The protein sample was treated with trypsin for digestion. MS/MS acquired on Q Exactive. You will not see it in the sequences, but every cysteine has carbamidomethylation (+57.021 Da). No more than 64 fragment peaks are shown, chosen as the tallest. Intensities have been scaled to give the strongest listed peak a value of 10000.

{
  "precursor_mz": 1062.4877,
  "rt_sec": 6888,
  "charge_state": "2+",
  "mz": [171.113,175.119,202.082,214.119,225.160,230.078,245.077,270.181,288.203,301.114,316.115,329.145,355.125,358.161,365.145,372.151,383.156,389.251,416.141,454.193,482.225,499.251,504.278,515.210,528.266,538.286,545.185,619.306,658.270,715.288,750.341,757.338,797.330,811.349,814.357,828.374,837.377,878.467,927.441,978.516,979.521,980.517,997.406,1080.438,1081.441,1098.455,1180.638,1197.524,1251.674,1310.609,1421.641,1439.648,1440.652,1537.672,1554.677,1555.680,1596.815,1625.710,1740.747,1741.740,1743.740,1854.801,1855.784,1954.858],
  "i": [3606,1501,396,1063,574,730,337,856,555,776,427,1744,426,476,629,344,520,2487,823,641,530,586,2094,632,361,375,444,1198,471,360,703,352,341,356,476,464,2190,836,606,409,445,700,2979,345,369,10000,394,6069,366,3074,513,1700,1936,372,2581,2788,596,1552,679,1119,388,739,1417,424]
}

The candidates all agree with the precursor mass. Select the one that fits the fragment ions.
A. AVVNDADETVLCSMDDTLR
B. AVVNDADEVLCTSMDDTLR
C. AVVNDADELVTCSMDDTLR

C - AVVNDADELVTCSMDDTLR. Matched b and y ion counts: 18 for A, 18 for B and 20 for C.

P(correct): 99%
What each peak is: {"b2": 171.113, "y1": 175.119, "internal ND-28": 202.082, "internal VN": 214.119, "internal ND": 230.078, "internal DE": 245.077, "b3": 270.181, "y2": 288.203, "internal NDA": 301.114, "internal ADE": 316.115, "internal VND": 329.145, "internal DEL": 358.161, "y3": 389.251, "internal NDAD": 416.141, "b5-17": 482.225, "b5": 499.251, "y4": 504.278, "y5": 619.306, "y6": 750.341, "b8-17": 797.330, "b8": 814.357, "y7": 837.377, "b9": 927.441, "y8": 997.406, "y9-18": 1080.438, "y9-18 iso1": 1081.441, "y9": 1098.455, "y10": 1197.524, "y11": 1310.609, "y12-18": 1421.641, "y12": 1439.648, "y12 iso1": 1440.652, "y13": 1554.677, "y13 iso1": 1555.680, "y14": 1625.710, "y15": 1740.747, "y15 iso1": 1741.740}